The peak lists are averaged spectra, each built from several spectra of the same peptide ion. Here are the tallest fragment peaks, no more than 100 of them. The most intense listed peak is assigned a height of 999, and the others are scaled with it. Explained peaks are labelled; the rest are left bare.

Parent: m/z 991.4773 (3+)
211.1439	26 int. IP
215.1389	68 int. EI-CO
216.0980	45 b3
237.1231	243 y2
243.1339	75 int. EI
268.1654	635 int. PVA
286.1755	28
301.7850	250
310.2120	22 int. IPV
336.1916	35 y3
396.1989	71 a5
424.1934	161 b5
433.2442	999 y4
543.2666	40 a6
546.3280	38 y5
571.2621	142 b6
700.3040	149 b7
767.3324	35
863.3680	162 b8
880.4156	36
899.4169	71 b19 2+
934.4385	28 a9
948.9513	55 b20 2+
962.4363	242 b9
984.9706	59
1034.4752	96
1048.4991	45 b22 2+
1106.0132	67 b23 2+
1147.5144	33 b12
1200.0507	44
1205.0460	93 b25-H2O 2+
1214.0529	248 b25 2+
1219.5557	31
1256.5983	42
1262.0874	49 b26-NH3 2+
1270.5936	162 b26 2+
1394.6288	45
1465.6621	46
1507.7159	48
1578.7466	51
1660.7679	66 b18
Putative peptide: GGTAHFEYVAGGASNGLAHVAQDSEIPVAF
Estimated probability: 99%
Formula: C132H194N36O43
Share of listed intensity explained: 83%
Bond coverage: 16 of 29
Source protein: 6,7-dimethyl-8-ribityllumazine synthase (ribE, P61714)
Residues: 85-114
Order not fixed by the main ion series: G1-T3, A4-H5, A10-G12, A13-A18, A21-Q22, S24-E25, A29-F30

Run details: Taxon: Escherichia coli. Acquired with HCD fragmentation.